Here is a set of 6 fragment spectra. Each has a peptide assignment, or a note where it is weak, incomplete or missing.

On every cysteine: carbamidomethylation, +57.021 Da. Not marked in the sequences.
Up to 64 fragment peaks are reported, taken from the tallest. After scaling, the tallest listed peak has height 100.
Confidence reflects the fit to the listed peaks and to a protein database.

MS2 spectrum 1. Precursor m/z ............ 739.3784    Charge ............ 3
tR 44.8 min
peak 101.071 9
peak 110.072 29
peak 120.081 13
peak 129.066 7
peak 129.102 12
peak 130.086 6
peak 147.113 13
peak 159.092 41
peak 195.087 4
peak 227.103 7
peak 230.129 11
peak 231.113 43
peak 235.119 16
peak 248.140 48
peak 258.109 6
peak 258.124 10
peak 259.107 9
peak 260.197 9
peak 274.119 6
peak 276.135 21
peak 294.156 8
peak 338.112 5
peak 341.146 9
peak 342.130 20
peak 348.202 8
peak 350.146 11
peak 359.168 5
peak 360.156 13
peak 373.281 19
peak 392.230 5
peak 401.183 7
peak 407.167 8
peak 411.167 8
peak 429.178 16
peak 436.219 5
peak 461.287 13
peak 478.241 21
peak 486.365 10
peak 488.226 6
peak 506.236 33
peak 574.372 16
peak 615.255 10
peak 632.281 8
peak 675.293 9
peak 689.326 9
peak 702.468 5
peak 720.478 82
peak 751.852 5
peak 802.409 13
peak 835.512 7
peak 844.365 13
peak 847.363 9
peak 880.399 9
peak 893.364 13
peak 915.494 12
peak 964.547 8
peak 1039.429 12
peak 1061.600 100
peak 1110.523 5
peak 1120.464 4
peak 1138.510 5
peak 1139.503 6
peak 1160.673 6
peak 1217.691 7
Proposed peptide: QFTSWPDHGVPEDPHLLLK (confident)
Mass error: +3.2 ppm
Source protein: Receptor-type tyrosine-protein phosphatase C (PTPRC, P08575)
Residues: 815-833
Protein's organism: Homo sapiens
Neutral mass: 2215.113 Da
Peak labels:
peak 101.071 9 a(1)
peak 110.072 29 Imm-H
peak 120.081 13 Imm-F
peak 129.066 7 unknown
peak 129.102 12 y(1)-H2O
peak 130.086 6 y(1)-NH3
peak 147.113 13 y(1)
peak 159.092 41 Imm-W
peak 195.087 4 int. HG
peak 227.103 7 int. PE
peak 230.129 11 unknown
peak 231.113 43 unknown
peak 235.119 16 int. PH
peak 248.140 48 a(2)
peak 258.109 6 unknown
peak 258.124 10 b(2)-H2O
peak 259.107 9 b(2)-NH3
peak 260.197 9 y(2)
peak 274.119 6 int. SW
peak 276.135 21 b(2)
peak 294.156 8 int. HGV
peak 338.112 5 unknown
peak 341.146 9 unknown
peak 342.130 20 int. PED
peak 348.202 8 int. PHL
peak 350.146 11 int. PDH
peak 359.168 5 b(3)-H2O
peak 360.156 13 b(3)-NH3
peak 373.281 19 y(3)
peak 392.230 5 unknown
peak 401.183 7 unknown
peak 407.167 8 int. PDHG
peak 411.167 8 unknown
peak 429.178 16 unknown
peak 436.219 5 unknown
peak 461.287 13 int. PHLL
peak 478.241 21 unknown
peak 486.365 10 y(4)
peak 488.226 6 unknown
peak 506.236 33 int. PDHGV
peak 574.372 16 int. PHLLL
peak 615.255 10 unknown
peak 632.281 8 b(5)-H2O
peak 675.293 9 unknown
peak 689.326 9 int. PEDPHL
peak 702.468 5 unknown
peak 720.478 82 y(6)
peak 751.852 5 unknown
peak 802.409 13 unknown
peak 835.512 7 y(7)
peak 844.365 13 b(7)-H2O
peak 847.363 9 unknown
peak 880.399 9 unknown
peak 893.364 13 unknown
peak 915.494 12 unknown
peak 964.547 8 y(8)
peak 1039.429 12 b(9)-NH3
peak 1061.600 100 y(9)
peak 1110.523 5 unknown
peak 1120.464 4 unknown
peak 1138.510 5 unknown
peak 1139.503 6 unknown
peak 1160.673 6 y(10)
peak 1217.691 7 y(11)

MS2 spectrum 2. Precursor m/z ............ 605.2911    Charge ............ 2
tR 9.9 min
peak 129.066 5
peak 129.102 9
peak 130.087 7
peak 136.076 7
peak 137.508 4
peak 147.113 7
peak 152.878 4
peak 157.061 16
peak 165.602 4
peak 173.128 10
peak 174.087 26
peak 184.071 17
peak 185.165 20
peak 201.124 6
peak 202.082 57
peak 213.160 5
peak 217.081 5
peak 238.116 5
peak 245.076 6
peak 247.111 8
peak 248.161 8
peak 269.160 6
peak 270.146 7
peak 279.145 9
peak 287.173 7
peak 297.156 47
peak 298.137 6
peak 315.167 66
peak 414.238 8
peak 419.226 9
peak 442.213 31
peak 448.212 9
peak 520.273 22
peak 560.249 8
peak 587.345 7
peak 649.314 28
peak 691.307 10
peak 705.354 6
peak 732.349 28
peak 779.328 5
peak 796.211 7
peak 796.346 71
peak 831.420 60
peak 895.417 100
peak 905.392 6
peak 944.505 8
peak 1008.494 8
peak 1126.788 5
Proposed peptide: NSIVM(+15.99)ETGNTK (confident)
Mass error: -2.5 ppm
Source protein: Pleiotropic regulator 1 (PLRG1, O43660)
Residues: 163-173
Protein's organism: Homo sapiens
Neutral mass: 1208.568 Da
Peak labels:
peak 129.066 5 unknown
peak 129.102 9 y(1)-H2O
peak 130.087 7 y(1)-NH3
peak 136.076 7 unknown
peak 137.508 4 unknown
peak 147.113 7 y(1)
peak 152.878 4 unknown
peak 157.061 16 unknown
peak 165.602 4 unknown
peak 173.128 10 int. SI-CO
peak 174.087 26 a(2)
peak 184.071 17 b(2)-H2O
peak 185.165 20 int. IV-CO
peak 201.124 6 int. SI
peak 202.082 57 b(2)
peak 213.160 5 int. IV
peak 217.081 5 unknown
peak 238.116 5 unknown
peak 245.076 6 unknown
peak 247.111 8 int. VM(+15.99)
peak 248.161 8 y(2)
peak 269.160 6 unknown
peak 270.146 7 unknown
peak 279.145 9 unknown
peak 287.173 7 a(3)
peak 297.156 47 b(3)-H2O
peak 298.137 6 b(3)-NH3
peak 315.167 66 b(3)
peak 414.238 8 b(4)
peak 419.226 9 y(4)
peak 442.213 31 unknown
peak 448.212 9 y(8)^2
peak 520.273 22 y(5)
peak 560.249 8 unknown
peak 587.345 7 unknown
peak 649.314 28 y(6)
peak 691.307 10 unknown
peak 705.354 6 unknown
peak 732.349 28 y(7)-CH4SO
peak 779.328 5 y(7)-NH3
peak 796.211 7 unknown
peak 796.346 71 y(7)
peak 831.420 60 y(8)-CH4SO
peak 895.417 100 y(8)
peak 905.392 6 unknown
peak 944.505 8 y(9)-CH4SO
peak 1008.494 8 y(9)
peak 1126.788 5 unknown

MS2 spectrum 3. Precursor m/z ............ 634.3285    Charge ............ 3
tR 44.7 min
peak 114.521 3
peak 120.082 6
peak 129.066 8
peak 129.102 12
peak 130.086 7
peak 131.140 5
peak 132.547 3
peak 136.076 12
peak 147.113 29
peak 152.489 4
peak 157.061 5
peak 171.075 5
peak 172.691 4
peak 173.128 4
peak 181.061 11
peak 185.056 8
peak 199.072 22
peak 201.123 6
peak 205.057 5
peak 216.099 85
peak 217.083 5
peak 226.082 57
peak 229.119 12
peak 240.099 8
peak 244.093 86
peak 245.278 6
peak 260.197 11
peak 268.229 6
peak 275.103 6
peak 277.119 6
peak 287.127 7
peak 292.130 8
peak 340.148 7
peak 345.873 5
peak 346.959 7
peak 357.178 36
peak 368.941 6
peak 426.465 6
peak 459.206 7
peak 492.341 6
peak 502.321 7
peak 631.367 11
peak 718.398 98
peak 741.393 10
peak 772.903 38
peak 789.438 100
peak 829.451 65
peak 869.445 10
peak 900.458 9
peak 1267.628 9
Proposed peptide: NEIDRLNEQASEEILK (confident)
Mass error: +5.2 ppm
Source protein: Protein SET (SET, Q01105)
Residues: 53-68
Protein's organism: Homo sapiens
Neutral mass: 1899.964 Da
Peak labels:
peak 114.521 3 unknown
peak 120.082 6 unknown
peak 129.066 8 unknown
peak 129.102 12 y(1)-H2O
peak 130.086 7 y(1)-NH3
peak 131.140 5 unknown
peak 132.547 3 unknown
peak 136.076 12 unknown
peak 147.113 29 y(1)
peak 152.489 4 unknown
peak 157.061 5 unknown
peak 171.075 5 unknown
peak 172.691 4 unknown
peak 173.128 4 unknown
peak 181.061 11 unknown
peak 185.056 8 unknown
peak 199.072 22 int. SE-H2O
peak 201.123 6 int. ID-CO
peak 205.057 5 unknown
peak 216.099 85 a(2)
peak 217.083 5 int. SE
peak 226.082 57 b(2)-H2O
peak 229.119 12 int. ID
peak 240.099 8 unknown
peak 244.093 86 b(2)
peak 245.278 6 unknown
peak 260.197 11 y(2)
peak 268.229 6 unknown
peak 275.103 6 unknown
peak 277.119 6 unknown
peak 287.127 7 unknown
peak 292.130 8 unknown
peak 340.148 7 b(3)-NH3
peak 345.873 5 unknown
peak 346.959 7 unknown
peak 357.178 36 b(3)
peak 368.941 6 unknown
peak 426.465 6 unknown
peak 459.206 7 unknown
peak 492.341 6 unknown
peak 502.321 7 y(4)
peak 631.367 11 y(5)
peak 718.398 98 y(6)
peak 741.393 10 b(6)
peak 772.903 38 y(13)^2
peak 789.438 100 y(7)
peak 829.451 65 y(14)^2
peak 869.445 10 unknown
peak 900.458 9 unknown
peak 1267.628 9 unknown

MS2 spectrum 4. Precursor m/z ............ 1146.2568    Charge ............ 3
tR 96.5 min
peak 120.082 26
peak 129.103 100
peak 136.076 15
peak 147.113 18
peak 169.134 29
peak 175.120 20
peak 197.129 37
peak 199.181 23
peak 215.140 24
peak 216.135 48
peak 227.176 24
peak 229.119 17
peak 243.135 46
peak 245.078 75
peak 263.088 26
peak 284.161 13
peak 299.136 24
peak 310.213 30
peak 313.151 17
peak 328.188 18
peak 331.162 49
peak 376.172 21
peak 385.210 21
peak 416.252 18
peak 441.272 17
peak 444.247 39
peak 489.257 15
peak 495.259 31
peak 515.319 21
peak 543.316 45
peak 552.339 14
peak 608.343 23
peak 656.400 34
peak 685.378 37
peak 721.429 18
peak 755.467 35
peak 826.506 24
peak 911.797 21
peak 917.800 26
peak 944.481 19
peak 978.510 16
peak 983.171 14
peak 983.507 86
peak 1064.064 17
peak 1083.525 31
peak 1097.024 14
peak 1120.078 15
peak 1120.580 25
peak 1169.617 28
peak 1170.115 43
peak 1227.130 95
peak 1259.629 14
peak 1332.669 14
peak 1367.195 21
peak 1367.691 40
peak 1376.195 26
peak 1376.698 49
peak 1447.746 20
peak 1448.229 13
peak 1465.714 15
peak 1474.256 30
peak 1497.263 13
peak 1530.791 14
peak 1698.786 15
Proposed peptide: SKDIVLVAYSALGSHREEPWVDPNSPVLLED isolated at M+1 (fairly confident)
Neutral mass: 3435.749 Da (M+1 peak)
Peak labels:
peak 120.082 26 unknown
peak 129.103 100 unknown
peak 136.076 15 Imm-Y
peak 147.113 18 unknown
peak 169.134 29 int. PV-CO
peak 175.120 20 unknown
peak 197.129 37 int. PV
peak 199.181 23 int. LL-CO
peak 215.140 24 int. LE-CO
peak 216.135 48 b(2)
peak 227.176 24 int. LL
peak 229.119 17 int. DI
peak 243.135 46 int. LE
peak 245.078 75 y(2)-H2O
peak 263.088 26 y(2)
peak 284.161 13 int. SPV
peak 299.136 24 int. PNS
peak 310.213 30 int. PVL
peak 313.151 17 b(3)-H2O
peak 328.188 18 int. DIV
peak 331.162 49 b(3)
peak 376.172 21 y(3)
peak 385.210 21 unknown
peak 416.252 18 a(4)
peak 441.272 17 int. DIVL
peak 444.247 39 b(4)
peak 489.257 15 y(4)
peak 495.259 31 int. PNSPV
peak 515.319 21 a(5)
peak 543.316 45 b(5)
peak 552.339 14 int. PVLLE
peak 608.343 23 int. PNSPVL
peak 656.400 34 b(6)
peak 685.378 37 y(6)
peak 721.429 18 unknown
peak 755.467 35 b(7)
peak 826.506 24 b(8)
peak 911.797 21 unknown
peak 917.800 26 unknown
peak 944.481 19 unknown
peak 978.510 16 b(18)^2
peak 983.171 14 unknown
peak 983.507 86 y(9)
peak 1064.064 17 unknown
peak 1083.525 31 unknown
peak 1097.024 14 unknown
peak 1120.078 15 b(20)^2
peak 1120.580 25 b(20)^2+i
peak 1169.617 28 b(21)^2
peak 1170.115 43 b(21)^2+i
peak 1227.130 95 b(22)^2
peak 1259.629 14 unknown
peak 1332.669 14 b(24)^2
peak 1367.195 21 b(25)-H2O^2
peak 1367.691 40 b(25)-NH3^2
peak 1376.195 26 b(25)^2
peak 1376.698 49 b(25)^2+i
peak 1447.746 20 unknown
peak 1448.229 13 unknown
peak 1465.714 15 unknown
peak 1474.256 30 b(27)^2
peak 1497.263 13 unknown
peak 1530.791 14 b(28)^2
peak 1698.786 15 unknown

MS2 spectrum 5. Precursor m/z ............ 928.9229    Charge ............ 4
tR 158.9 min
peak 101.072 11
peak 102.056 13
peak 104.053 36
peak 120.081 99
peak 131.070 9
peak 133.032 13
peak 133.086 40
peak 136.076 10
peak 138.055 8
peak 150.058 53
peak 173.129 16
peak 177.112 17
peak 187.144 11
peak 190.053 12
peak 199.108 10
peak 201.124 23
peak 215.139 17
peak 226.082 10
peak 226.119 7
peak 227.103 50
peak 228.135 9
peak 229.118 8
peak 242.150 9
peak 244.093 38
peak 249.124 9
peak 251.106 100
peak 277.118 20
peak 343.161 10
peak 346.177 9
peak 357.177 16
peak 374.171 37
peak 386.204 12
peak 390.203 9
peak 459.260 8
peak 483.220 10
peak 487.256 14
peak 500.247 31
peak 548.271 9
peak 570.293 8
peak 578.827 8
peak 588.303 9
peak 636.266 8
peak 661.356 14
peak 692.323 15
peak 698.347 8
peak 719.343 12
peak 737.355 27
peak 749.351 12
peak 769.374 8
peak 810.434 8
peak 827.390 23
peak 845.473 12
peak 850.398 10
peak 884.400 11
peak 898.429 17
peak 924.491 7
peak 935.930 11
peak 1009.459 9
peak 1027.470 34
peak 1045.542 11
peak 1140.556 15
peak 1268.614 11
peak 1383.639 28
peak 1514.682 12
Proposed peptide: SLGQNPTEAELQDMINEVDADGN(+0.98)GTIDFPEFLTM (leaning); else SLGQNPTEAELQDMINEVDADGNGTIDFPEFLTM isolated at M+1 (doubtful)
Neutral mass: 3711.662 Da
Peak labels (first sequence):
peak 101.072 11 Imm-Q
peak 102.056 13 Imm-E
peak 104.053 36 Imm-M
peak 120.081 99 Imm-F
peak 131.070 9 unknown
peak 133.032 13 unknown
peak 133.086 40 unknown
peak 136.076 10 unknown
peak 138.055 8 unknown
peak 150.058 53 y(1)
peak 173.129 16 a(2)
peak 177.112 17 unknown
peak 187.144 11 int. TI-CO
peak 190.053 12 unknown
peak 199.108 10 int. PT
peak 201.124 23 b(2)
peak 215.139 17 int. TI
peak 226.082 10 unknown
peak 226.119 7 unknown
peak 227.103 50 int. PE
peak 228.135 9 int. IN
peak 229.118 8 int. EV
peak 242.150 9 int. LQ
peak 244.093 38 int. QD
peak 249.124 9 int. EF-CO
peak 251.106 100 y(2)
peak 277.118 20 int. EF
peak 343.161 10 int. NEV
peak 346.177 9 y(3)-H2O
peak 357.177 16 int. LQD
peak 374.171 37 int. FPE
peak 386.204 12 b(4)
peak 390.203 9 int. EFL
peak 459.260 8 unknown
peak 483.220 10 b(5)-NH3
peak 487.256 14 int. PEFL
peak 500.247 31 b(5)
peak 548.271 9 unknown
peak 570.293 8 unknown
peak 578.827 8 unknown
peak 588.303 9 int. PEFLT
peak 636.266 8 unknown
peak 661.356 14 unknown
peak 692.323 15 unknown
peak 698.347 8 b(7)
peak 719.343 12 y(6)-H2O
peak 737.355 27 y(6)
peak 749.351 12 unknown
peak 769.374 8 unknown
peak 810.434 8 unknown
peak 827.390 23 b(8)
peak 845.473 12 unknown
peak 850.398 10 unknown
peak 884.400 11 unknown
peak 898.429 17 b(9)
peak 924.491 7 unknown
peak 935.930 11 unknown
peak 1009.459 9 b(10)-H2O
peak 1027.470 34 b(10)
peak 1045.542 11 unknown
peak 1140.556 15 b(11)
peak 1268.614 11 b(12)
peak 1383.639 28 b(13)
peak 1514.682 12 b(14)

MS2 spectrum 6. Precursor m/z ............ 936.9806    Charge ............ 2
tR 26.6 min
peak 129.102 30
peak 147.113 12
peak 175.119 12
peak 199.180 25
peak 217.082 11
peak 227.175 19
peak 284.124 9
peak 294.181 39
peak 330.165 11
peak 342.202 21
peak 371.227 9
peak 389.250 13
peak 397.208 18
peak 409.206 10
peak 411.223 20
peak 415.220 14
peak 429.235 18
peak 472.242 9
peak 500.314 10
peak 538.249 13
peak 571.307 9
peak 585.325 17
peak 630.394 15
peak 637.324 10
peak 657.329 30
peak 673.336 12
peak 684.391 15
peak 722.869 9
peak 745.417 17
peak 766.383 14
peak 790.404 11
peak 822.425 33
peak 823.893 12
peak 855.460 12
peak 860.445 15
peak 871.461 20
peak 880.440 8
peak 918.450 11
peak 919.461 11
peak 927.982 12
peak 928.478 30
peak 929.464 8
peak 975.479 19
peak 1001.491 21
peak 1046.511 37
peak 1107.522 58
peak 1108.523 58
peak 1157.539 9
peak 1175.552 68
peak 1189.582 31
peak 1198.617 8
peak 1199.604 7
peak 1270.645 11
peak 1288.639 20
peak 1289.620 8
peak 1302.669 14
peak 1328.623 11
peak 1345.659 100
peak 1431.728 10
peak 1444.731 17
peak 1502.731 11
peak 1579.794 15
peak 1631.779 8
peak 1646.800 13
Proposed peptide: ILDSVGIEADDDRLN(+0.98)KV (confident)
Mass error: -0.5 ppm
Source protein: Large ribosomal subunit protein P2 (RPLP2, P05387)
Residues: 26-42
Protein's organism: Homo sapiens
Neutral mass: 1871.947 Da
Peak labels:
peak 129.102 30 unknown
peak 147.113 12 unknown
peak 175.119 12 unknown
peak 199.180 25 a(2)
peak 217.082 11 unknown
peak 227.175 19 b(2)
peak 284.124 9 unknown
peak 294.181 39 unknown
peak 330.165 11 unknown
peak 342.202 21 b(3)
peak 371.227 9 unknown
peak 389.250 13 unknown
peak 397.208 18 unknown
peak 409.206 10 unknown
peak 411.223 20 b(4)-H2O
peak 415.220 14 int. LDSV
peak 429.235 18 b(4)
peak 472.242 9 unknown
peak 500.314 10 unknown
peak 538.249 13 unknown
peak 571.307 9 unknown
peak 585.325 17 b(6)
peak 630.394 15 y(5)
peak 637.324 10 unknown
peak 657.329 30 unknown
peak 673.336 12 y(12)^2
peak 684.391 15 unknown
peak 722.869 9 y(13)^2
peak 745.417 17 y(6)
peak 766.383 14 y(14)^2
peak 790.404 11 unknown
peak 822.425 33 unknown
peak 823.893 12 y(15)^2
peak 855.460 12 unknown
peak 860.445 15 y(7)
peak 871.461 20 unknown
peak 880.440 8 y(16)^2
peak 918.450 11 unknown
peak 919.461 11 unknown
peak 927.982 12 parent-H2O^2
peak 928.478 30 parent-NH3^2
peak 929.464 8 unknown
peak 975.479 19 y(8)
peak 1001.491 21 unknown
peak 1046.511 37 y(9)
peak 1107.522 58 unknown
peak 1108.523 58 unknown
peak 1157.539 9 y(10)-H2O
peak 1175.552 68 y(10)
peak 1189.582 31 unknown
peak 1198.617 8 unknown
peak 1199.604 7 unknown
peak 1270.645 11 unknown
peak 1288.639 20 y(11)
peak 1289.620 8 unknown
peak 1302.669 14 unknown
peak 1328.623 11 y(12)-NH3
peak 1345.659 100 y(12)
peak 1431.728 10 unknown
peak 1444.731 17 y(13)
peak 1502.731 11 unknown
peak 1579.794 15 unknown
peak 1631.779 8 unknown
peak 1646.800 13 y(15)

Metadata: Organism: Homo sapiens. Which fragmentation method? HCD.